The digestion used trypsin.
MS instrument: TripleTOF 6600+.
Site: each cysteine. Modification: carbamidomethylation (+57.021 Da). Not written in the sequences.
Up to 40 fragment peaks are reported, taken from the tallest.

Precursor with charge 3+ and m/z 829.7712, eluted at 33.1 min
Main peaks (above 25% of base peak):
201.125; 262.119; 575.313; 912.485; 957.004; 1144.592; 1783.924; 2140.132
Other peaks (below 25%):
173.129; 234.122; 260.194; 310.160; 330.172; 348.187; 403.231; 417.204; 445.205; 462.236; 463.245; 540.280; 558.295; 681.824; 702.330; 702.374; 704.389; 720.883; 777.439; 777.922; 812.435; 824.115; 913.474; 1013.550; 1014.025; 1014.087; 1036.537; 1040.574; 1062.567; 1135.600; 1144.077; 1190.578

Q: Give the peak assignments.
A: 403.231: y3; 702.330: y6; 912.485: y8; 1040.574: y9; 720.883: y13++; 777.439: y14++; 1783.924: y16; 957.004: y17++; 1013.550: y18++; 2140.132: y19; 1144.077: y20++; 201.125: b2; 348.187: b3; 462.236: b4; 575.313: b5; 1135.600: y20-NH3++; 445.205: b4-NH3; 558.295: b5-NH3; 173.129: a2; 234.122: FN-CO internal; 262.119: FN internal

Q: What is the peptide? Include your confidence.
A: SLFNIETELGTEIKPIPSDIDR 99%

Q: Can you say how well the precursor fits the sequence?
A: Theoretical m/z 829.7708; mass error +0.5 ppm.